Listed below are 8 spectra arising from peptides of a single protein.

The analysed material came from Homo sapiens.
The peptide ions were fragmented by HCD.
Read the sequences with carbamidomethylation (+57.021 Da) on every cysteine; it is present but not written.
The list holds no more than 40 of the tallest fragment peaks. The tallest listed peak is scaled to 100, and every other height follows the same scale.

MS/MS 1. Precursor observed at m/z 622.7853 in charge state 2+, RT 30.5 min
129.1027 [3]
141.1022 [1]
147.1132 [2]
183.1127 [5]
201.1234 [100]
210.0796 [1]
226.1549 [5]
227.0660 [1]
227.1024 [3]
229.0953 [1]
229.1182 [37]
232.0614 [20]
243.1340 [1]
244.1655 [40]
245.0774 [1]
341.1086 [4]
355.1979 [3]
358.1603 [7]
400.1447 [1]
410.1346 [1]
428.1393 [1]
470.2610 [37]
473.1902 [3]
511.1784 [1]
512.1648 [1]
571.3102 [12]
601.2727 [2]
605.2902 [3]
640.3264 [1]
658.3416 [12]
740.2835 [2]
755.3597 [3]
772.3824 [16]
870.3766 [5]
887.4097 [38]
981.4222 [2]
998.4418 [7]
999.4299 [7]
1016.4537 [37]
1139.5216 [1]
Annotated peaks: 147.1132 is y_1 +K, 244.1655 is y_2 +P, 470.2610 is y_4 +PE, 571.3102 is y_5 +T, 658.3416 is y_6 +S, 772.3824 is y_7 +N, 887.4097 is y_8 +D, 1016.4537 is y_9 +E, 229.1182 is b_2 +DL, 358.1603 is b_3 +E, 473.1902 is b_4 +D, 129.1027 is y_1-H2O, 226.1549 is y_2-H2O, 355.1979 is y_3-H2O, 640.3264 is y_6-H2O, 755.3597 is y_7-NH3, 870.3766 is y_8-NH3, 998.4418 is y_9-H2O, 999.4299 is y_9-NH3, 201.1234 is a_2, 227.0660 is int(ED-H2O), 227.1024 is int(PE), 243.1340 is int(LE), 245.0774 is int(ED)
Putative peptide: DLEDNSTPEPK (near certain, 99%)

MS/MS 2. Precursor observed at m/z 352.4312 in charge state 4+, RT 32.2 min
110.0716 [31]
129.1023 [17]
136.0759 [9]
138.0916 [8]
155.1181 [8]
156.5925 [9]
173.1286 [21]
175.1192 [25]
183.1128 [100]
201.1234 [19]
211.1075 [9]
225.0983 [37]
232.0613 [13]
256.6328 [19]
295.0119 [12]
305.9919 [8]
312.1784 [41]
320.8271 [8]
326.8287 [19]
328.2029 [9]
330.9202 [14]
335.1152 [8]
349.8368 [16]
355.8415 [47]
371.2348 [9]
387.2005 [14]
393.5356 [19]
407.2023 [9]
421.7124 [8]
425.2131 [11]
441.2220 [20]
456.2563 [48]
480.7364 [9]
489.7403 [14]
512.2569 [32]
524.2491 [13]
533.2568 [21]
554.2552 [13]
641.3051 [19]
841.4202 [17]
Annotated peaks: 175.1192 is y_1 +R, 312.1784 is y_2 +H, 156.5925 is y_2++, 441.2220 is y_3 +E, 512.2569 is y_4 +A, 256.6328 is y_4++, 641.3051 is y_5 +E, 841.4202 is y_7 +SL, 489.7403 is y_8++ +H, 326.8287 is y_8+++, 533.2568 is y_9++ +S, 355.8415 is y_9+++, 393.5356 is y_10+++ +L, 480.7364 is y_8-H2O++, 524.2491 is y_9-H2O++, 211.1075 is b_2-H2O, 201.1234 is a_2, 225.0983 is int(SH), 425.2131 is int(LSHS), 110.0716 is imm(H)
Putative peptide: EVLSHSLEAEHR (near certain, 99%)

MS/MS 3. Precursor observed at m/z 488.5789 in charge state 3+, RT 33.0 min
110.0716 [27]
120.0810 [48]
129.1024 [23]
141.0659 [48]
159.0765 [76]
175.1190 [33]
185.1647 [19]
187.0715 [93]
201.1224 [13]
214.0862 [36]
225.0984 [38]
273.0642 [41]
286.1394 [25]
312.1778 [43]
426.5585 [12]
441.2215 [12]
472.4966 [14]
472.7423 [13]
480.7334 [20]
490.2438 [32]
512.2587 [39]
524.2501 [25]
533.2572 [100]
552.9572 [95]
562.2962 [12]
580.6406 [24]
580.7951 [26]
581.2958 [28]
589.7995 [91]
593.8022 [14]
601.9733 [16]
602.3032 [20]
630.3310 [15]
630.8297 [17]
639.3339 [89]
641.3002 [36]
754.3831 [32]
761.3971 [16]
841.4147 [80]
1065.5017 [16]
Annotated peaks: 175.1190 is y_1 +R, 312.1778 is y_2 +H, 441.2215 is y_3 +E, 512.2587 is y_4 +A, 641.3002 is y_5 +E, 754.3831 is y_6 +L, 841.4147 is y_7 +S, 1065.5017 is y_9 +SH, 533.2572 is y_9++, 589.7995 is y_10++ +L, 639.3339 is y_11++ +V, 426.5585 is y_11+++, 187.0715 is b_2 +GE, 286.1394 is b_3 +V, 480.7334 is y_8-H2O++, 524.2501 is y_9-H2O++, 580.7951 is y_10-H2O++, 630.3310 is y_11-H2O++, 159.0765 is a_2, 201.1224 is int(LS), 225.0984 is int(SH), 110.0716 is imm(H), 581.2958 is y_10-H2O++ 13C, 630.8297 is y_11-H2O++ 13C
Putative peptide: GEVLSHSLEAEHR (near certain, 99%)

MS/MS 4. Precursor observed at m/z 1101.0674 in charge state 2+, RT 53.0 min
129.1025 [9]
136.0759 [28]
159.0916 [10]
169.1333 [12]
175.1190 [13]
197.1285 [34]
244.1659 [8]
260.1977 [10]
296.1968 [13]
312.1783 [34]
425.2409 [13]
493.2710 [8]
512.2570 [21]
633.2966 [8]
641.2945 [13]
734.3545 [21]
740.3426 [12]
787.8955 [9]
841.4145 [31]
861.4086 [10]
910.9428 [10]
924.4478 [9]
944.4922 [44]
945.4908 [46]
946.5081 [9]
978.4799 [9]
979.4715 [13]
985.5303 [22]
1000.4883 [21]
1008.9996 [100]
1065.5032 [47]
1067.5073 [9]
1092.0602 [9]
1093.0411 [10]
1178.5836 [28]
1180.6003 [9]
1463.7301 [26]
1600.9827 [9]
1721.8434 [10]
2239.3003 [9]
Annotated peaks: 175.1190 is y_1 +R, 312.1783 is y_2 +H, 512.2570 is y_4 +AE, 641.2945 is y_5 +E, 841.4145 is y_7 +SL, 978.4799 is y_8 +H, 1065.5032 is y_9 +S, 1178.5836 is y_10 +L, 1463.7301 is y_13 +GEV, 861.4086 is y_15++ +EE, 910.9428 is y_16++ +V, 1008.9996 is y_18++ +PV, 945.4908 is b_18++, 787.8955 is y_14-H2O++, 1000.4883 is y_18-NH3++, 1092.0602 is parent-H2O++, 169.1333 is int(PV-CO), 197.1285 is int(PV), 296.1968 is int(PVV), 425.2409 is int(PVVE)
Putative peptide: ALPVVEEGEVLSHSLEAEHR (near certain, 99%)

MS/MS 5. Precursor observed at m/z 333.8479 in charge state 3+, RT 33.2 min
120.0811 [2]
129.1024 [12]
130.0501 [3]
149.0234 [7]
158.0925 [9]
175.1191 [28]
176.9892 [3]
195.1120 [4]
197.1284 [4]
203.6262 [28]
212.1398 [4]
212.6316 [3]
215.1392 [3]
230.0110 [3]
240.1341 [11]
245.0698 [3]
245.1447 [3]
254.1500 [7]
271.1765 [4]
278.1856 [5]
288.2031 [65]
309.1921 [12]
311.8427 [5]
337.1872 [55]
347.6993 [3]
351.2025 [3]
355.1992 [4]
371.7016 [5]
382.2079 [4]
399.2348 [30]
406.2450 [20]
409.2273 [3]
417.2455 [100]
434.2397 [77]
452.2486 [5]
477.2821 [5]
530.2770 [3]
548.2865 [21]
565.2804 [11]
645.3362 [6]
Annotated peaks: 175.1191 is y_1 +R, 288.2031 is y_2 +I, 417.2455 is y_3 +E, 548.2865 is y_4 +M, 645.3362 is y_5 +P, 371.7016 is y_6++ +P, 355.1992 is b_3 +EKP, 452.2486 is b_4 +P, 158.0925 is y_1-NH3, 271.1765 is y_2-NH3, 399.2348 is y_3-H2O, 530.2770 is y_4-H2O, 240.1341 is b_2-H2O, 337.1872 is b_3-H2O, 434.2397 is b_4-H2O, 565.2804 is b_5-H2O, 195.1120 is int(PP)
Putative peptide: EKPPMEIR (near certain, 99%)

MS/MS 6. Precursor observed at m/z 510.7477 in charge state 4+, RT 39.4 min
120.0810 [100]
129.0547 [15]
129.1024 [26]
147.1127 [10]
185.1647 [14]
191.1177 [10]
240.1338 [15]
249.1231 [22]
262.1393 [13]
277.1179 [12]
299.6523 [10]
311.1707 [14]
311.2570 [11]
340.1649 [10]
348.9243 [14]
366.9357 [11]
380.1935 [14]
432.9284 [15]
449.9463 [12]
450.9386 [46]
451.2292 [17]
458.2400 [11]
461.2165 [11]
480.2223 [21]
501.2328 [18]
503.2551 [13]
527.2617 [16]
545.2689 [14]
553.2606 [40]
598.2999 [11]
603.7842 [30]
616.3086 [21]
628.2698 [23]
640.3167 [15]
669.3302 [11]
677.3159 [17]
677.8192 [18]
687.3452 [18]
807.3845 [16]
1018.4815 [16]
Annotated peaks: 147.1127 is y_1 +K, 503.2551 is y_5, 640.3167 is y_6 +H, 461.2165 is y_9++ +GSH, 1018.4815 is y_10 +P, 340.1649 is y_10+++, 553.2606 is y_11++ +S, 603.7842 is y_12++ +T, 677.3159 is y_13++ +F, 240.1338 is b_3 +PAA, 311.1707 is b_4 +A, 458.2400 is b_5 +F, 545.2689 is b_6 +S, 616.3086 is b_7 +A, 687.3452 is b_8 +A, 129.1024 is y_1-H2O, 501.2328 is y_10-NH3++, 527.2617 is b_6-H2O, 598.2999 is b_7-H2O, 669.3302 is b_8-H2O, 249.1231 is int(FT), 120.0810 is imm(F), 677.8192 is y_13++ 13C
Putative peptide: PAAAFSAAFTSPGSHHANGNK (near certain, 99%)

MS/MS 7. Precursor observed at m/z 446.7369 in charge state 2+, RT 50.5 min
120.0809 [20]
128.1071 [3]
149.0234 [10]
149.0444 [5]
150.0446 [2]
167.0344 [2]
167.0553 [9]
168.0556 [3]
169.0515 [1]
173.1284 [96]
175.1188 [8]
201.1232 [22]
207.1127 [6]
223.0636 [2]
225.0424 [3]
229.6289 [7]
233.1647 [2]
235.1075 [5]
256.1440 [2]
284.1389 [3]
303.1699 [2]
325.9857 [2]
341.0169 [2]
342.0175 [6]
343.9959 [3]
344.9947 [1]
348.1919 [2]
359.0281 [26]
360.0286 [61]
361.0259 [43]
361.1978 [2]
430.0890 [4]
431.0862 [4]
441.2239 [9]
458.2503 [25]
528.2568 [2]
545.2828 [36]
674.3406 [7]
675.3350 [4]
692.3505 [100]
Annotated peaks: 175.1188 is y_1 +R, 361.1978 is y_2 +W, 458.2503 is y_3 +P, 545.2828 is y_4 +S, 692.3505 is y_5 +F, 201.1232 is b_2 +SL, 348.1919 is b_3 +F, 441.2239 is y_3-NH3, 528.2568 is y_4-NH3, 674.3406 is y_5-H2O, 173.1284 is a_2, 207.1127 is int(FS-CO), 235.1075 is int(FS), 256.1440 is int(PW-CO), 284.1389 is int(PW), 120.0809 is imm(F)
Putative peptide: SLFSPWR (near certain, 99%)

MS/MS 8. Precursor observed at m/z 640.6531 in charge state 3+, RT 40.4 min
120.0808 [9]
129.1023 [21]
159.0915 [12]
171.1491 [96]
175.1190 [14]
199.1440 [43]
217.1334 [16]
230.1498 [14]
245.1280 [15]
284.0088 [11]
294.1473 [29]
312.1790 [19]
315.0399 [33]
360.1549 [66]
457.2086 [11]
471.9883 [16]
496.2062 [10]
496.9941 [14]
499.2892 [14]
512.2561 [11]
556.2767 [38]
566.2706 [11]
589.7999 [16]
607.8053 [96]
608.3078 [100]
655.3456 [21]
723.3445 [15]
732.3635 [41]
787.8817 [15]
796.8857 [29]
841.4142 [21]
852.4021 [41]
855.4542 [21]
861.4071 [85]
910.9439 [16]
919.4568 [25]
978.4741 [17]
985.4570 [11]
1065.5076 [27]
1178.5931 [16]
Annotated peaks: 175.1190 is y_1 +R, 312.1790 is y_2 +H, 512.2561 is y_4 +AE, 841.4142 is y_7 +SLE, 978.4741 is y_8 +H, 1065.5076 is y_9 +S, 1178.5931 is y_10 +L, 589.7999 is y_10++, 732.3635 is y_13++ +GEV, 796.8857 is y_14++ +E, 861.4071 is y_15++ +E, 910.9439 is y_16++ +V, 199.1440 is b_2 +VV, 855.4542 is b_8, 787.8817 is y_14-H2O++, 852.4021 is y_15-H2O++, 171.1491 is a_2
Putative peptide: VVEEGEVLSHSLEAEHR (near certain, 99%)

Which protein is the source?
Vasculin-like protein 1 (GPBP1L1, Q9HC44).

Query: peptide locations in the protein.
EKPPMEIR (134-141), PAAAFSAAFTSPGSHHANGNK (206-226), DLEDNSTPEPK (348-358), ALPVVEEGEVLSHSLEAEHR (371-390), VVEEGEVLSHSLEAEHR (374-390), GEVLSHSLEAEHR (378-390), EVLSHSLEAEHR (379-390), SLFSPWR (442-448).

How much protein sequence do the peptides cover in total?
Sequence coverage: 67/474 residues, 14%.